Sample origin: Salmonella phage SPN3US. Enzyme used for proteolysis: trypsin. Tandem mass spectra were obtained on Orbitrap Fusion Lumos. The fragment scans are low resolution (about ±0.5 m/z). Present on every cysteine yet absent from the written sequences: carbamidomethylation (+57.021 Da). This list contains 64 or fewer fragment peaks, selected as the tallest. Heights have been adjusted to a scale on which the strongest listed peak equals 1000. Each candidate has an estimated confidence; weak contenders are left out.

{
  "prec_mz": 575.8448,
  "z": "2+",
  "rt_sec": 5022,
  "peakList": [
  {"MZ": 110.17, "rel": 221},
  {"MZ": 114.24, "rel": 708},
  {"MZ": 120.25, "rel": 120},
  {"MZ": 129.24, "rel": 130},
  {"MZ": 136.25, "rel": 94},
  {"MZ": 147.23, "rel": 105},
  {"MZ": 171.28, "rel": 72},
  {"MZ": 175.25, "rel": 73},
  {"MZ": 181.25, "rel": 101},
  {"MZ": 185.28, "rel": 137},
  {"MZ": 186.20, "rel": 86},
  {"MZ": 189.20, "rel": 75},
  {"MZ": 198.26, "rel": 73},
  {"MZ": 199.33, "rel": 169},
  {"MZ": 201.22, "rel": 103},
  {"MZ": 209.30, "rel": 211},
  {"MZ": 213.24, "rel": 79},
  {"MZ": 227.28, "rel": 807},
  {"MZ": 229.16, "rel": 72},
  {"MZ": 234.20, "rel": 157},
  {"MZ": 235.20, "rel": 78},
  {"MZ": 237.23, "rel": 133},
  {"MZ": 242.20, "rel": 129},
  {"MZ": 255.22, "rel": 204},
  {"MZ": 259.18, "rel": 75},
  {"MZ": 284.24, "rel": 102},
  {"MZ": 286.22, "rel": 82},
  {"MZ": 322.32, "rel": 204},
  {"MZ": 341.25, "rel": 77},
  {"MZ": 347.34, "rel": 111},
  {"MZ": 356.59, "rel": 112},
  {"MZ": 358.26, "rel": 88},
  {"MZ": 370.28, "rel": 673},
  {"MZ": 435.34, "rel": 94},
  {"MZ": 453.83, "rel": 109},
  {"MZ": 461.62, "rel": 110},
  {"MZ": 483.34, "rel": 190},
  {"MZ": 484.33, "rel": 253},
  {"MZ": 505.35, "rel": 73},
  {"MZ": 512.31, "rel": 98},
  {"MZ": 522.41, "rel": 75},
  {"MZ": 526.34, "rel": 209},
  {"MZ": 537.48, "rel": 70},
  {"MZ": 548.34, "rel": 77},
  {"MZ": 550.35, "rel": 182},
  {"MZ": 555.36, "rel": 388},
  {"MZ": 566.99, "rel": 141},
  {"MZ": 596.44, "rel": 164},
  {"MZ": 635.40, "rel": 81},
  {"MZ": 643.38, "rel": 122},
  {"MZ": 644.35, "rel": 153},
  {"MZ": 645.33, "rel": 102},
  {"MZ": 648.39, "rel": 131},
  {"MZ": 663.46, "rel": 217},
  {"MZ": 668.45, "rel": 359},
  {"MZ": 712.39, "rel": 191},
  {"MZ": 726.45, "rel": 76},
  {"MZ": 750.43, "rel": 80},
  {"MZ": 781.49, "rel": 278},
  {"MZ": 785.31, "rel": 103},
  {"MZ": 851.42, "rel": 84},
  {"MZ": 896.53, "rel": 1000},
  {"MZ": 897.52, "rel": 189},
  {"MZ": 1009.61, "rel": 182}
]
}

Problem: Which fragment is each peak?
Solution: 147.23 is y1 +K, 234.20 is y2 +S, 347.34 is y3 +I, 484.33 is y4 +H, 555.36 is y5 +A, 668.45 is y6 +I, 781.49 is y7 +L, 896.53 is y8 +D, 1009.61 is y9 +L, 505.35 is y9 2+, 255.22 is b2 +(+42.01)-VL, 370.28 is b3 +D, 483.34 is b4 +L, 596.44 is b5 +I, 129.24 is y1-H2O, 537.48 is y5-H2O, 237.23 is b2-H2O, 114.24 is a1, 227.28 is a2, 566.99 is precursor-H2O 2+, 110.17 is immonium H, 897.52 is y8 isotope

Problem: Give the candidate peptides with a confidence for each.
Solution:
- (+42.01)-VLDLIAHISK: 85%

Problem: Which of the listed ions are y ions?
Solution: y1, y2, y3, y4, y5, y6, y7, y8 and y9.

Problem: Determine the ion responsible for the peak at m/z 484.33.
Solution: For m/z 484.33, the assignment is y4: the last 4 residues (HISK), charge 1+.

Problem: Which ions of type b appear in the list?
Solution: b2, b3, b4 and b5.